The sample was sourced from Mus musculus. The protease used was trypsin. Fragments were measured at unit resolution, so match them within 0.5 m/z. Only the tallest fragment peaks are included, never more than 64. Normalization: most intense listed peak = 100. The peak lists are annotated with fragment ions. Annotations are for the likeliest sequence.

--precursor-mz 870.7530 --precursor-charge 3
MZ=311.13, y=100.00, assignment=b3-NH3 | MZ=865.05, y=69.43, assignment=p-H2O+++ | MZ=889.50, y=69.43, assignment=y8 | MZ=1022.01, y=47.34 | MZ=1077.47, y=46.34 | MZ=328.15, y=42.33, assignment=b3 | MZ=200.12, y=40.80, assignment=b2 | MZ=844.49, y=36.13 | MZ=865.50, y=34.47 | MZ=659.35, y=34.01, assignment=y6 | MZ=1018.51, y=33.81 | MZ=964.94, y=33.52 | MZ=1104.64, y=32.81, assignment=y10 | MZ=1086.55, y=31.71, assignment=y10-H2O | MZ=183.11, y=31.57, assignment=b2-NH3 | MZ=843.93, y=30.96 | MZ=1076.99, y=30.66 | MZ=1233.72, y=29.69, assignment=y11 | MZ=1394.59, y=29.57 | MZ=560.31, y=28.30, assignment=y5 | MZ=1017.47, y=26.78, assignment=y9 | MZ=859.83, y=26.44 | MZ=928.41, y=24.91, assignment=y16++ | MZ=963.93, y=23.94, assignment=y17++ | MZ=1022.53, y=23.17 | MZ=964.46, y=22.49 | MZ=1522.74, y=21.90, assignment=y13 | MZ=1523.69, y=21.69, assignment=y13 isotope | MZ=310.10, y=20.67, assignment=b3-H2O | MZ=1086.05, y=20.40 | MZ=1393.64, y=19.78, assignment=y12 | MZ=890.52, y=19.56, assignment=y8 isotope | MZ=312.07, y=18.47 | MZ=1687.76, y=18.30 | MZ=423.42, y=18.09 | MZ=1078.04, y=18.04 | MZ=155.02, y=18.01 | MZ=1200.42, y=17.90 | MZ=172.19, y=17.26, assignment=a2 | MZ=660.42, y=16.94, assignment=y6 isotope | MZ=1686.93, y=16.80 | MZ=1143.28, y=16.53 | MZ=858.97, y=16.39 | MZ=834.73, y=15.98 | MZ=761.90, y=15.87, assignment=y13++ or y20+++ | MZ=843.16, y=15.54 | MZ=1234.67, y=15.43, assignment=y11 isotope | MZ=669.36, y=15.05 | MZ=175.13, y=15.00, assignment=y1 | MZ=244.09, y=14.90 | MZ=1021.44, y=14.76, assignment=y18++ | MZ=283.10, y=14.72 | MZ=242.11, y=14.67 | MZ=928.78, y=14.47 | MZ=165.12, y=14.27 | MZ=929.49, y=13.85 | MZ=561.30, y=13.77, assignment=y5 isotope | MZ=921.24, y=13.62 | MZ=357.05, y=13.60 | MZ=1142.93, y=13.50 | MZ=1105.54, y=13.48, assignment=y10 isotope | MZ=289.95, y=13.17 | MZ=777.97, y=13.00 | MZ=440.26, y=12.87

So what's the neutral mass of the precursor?
Evaluating 3 × (m/z − 1.00728) gives 2609.237 Da.

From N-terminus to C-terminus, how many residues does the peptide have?
23 residues.

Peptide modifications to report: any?
Yes. To report: carbamidomethylation on C12.

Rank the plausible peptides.
QAQLQDAGIYEC[Carbamidomethyl]ESKTEVGSQLR
Probability correct: 0.99